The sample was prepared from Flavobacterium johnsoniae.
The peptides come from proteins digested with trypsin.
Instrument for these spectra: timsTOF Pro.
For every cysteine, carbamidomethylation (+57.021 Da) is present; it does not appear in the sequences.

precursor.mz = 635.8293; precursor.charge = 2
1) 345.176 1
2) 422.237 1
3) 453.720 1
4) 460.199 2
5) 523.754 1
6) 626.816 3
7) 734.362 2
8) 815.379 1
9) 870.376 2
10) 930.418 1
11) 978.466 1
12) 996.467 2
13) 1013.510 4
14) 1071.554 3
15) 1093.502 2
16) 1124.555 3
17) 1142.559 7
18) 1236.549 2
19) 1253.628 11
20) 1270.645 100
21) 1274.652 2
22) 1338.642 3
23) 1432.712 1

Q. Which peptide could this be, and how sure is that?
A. KESDKFNFQK (prob. 0.99)

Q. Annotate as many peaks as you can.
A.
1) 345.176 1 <b3>
2) 422.237 1 <y3>
3) 453.720 1 <?>
4) 460.199 2 <b4>
5) 523.754 1 <?>
6) 626.816 3 <precursor-H2O++>
7) 734.362 2 <?>
8) 815.379 1 <?>
9) 870.376 2 <?>
10) 930.418 1 <?>
11) 978.466 1 <b8-H2O>
12) 996.467 2 <b8>
13) 1013.510 4 <y8>
14) 1071.554 3 <?>
15) 1093.502 2 <?>
16) 1124.555 3 <b9>
17) 1142.559 7 <y9>
18) 1236.549 2 <?>
19) 1253.628 11 <?>
20) 1270.645 100 <precursor>
21) 1274.652 2 <?>
22) 1338.642 3 <?>
23) 1432.712 1 <?>

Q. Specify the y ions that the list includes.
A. y3, y8 and y9.

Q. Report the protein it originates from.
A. Tetratricopeptide repeat-containing protein (SAMN05444388_10615, A0A1M5PRA7), residues 137 to 146.

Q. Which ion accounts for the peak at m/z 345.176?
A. Ion b3 is the peak at m/z 345.176: the first 3 residues (KES), charge 1+.